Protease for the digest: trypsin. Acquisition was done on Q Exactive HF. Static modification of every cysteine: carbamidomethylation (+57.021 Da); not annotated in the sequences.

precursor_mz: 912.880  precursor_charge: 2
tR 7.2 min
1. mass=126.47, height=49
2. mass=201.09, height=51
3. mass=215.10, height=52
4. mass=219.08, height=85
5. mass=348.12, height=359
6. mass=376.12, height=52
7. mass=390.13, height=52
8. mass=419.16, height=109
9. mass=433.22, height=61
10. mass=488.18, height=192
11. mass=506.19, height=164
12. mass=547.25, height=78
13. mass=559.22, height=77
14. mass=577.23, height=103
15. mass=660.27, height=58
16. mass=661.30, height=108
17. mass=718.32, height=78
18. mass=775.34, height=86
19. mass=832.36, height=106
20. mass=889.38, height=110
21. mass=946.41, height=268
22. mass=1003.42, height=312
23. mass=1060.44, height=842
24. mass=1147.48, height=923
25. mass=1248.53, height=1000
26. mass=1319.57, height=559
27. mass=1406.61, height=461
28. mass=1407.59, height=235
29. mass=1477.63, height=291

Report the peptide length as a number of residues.
The peptide is 24 residues long.

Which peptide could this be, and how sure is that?
AEM[Oxidation]ASATSGGGGGGGGGGGGSGGR - 99%

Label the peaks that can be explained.
201.09 (b2) | 219.08 (M[Oxidation]A internal) | 348.12 (b3) | 419.16 (b4) | 433.22 (y5) | 488.18 (b5-H2O) | 506.19 (b5) | 547.25 (y7) | 559.22 (b6-H2O) | 577.23 (b6) | 660.27 (b7-H2O) | 661.30 (y9) | 718.32 (y10) | 775.34 (y11) | 832.36 (y12) | 889.38 (y13) | 946.41 (y14) | 1003.42 (y15) | 1060.44 (y16) | 1147.48 (y17) | 1248.53 (y18) | 1319.57 (y19) | 1406.61 (y20) | 1477.63 (y21)